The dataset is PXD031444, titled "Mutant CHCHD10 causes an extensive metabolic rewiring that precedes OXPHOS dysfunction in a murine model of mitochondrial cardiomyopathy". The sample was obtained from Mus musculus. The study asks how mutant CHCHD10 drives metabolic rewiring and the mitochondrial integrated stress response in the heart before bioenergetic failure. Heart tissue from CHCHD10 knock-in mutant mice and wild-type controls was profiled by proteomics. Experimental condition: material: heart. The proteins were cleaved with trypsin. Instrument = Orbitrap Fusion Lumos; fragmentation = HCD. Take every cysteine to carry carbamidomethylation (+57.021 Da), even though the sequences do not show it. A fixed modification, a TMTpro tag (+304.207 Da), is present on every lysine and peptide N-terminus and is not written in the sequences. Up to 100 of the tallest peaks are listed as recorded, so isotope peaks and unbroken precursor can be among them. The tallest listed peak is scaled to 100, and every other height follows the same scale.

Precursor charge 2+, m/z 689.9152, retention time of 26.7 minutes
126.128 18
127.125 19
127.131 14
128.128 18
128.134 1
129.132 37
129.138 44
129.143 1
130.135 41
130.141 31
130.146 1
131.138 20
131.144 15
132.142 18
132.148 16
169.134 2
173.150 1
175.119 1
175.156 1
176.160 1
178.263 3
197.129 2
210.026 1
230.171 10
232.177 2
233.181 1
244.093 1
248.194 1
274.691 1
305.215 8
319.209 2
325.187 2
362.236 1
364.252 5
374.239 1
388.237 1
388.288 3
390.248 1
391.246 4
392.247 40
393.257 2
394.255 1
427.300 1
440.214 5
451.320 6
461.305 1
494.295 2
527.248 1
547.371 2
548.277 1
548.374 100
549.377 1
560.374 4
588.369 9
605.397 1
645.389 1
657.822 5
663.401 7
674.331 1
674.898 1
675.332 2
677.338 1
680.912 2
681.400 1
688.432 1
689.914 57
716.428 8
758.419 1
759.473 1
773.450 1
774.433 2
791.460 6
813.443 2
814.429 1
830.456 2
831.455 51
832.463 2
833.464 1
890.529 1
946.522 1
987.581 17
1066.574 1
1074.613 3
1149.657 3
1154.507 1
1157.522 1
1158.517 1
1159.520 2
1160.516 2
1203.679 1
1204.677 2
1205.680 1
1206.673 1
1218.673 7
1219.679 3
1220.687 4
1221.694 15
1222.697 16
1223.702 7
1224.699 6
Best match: SPVQDPK [confident, 99%]
Mods: only the fixed ones
Elemental formula: C49[13C]14H105N11[15N]4O18
Calculated monoisotopic mass: 1377.8113 Da
Precursor mass error: +3.3 ppm
Bond coverage: 6 of 6
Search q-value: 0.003
Taxon: Mus musculus
Measured neutral mass: 1377.816 Da
Order taken from the database: none
Fragment assignments: y1 451.320; y2 548.374; y3 663.401; y4 791.460; y5 890.529; y6 987.581; y6++ 494.295; b1 392.247; b3 588.369; b4 716.428; b5 831.455; y3-H2O 645.389; y4-H2O 773.450; y4-NH3 774.433; b5-H2O 813.443; b5-NH3 814.429; a1 364.252; a2 461.305; a3 560.374; a4 688.432; precursor-H2O++ 680.912; precursor-NH3++ 681.400; precursor++ 689.914; internal-PV-CO 169.134; internal-PV 197.129; internal-QD 244.093; internal-PVQ 325.187; internal-PVQD 440.214; whole tag 305.215; reporter 126.128; reporter 127.125; reporter 127.131; reporter 128.128; reporter 128.134; reporter 129.132; reporter 129.138; reporter 129.143; reporter 130.135; reporter 130.141; reporter 130.146; reporter 131.138; reporter 131.144; reporter 132.142; reporter 132.148; y2 13C 549.377; b5 13C 832.463; b5 13C2 833.464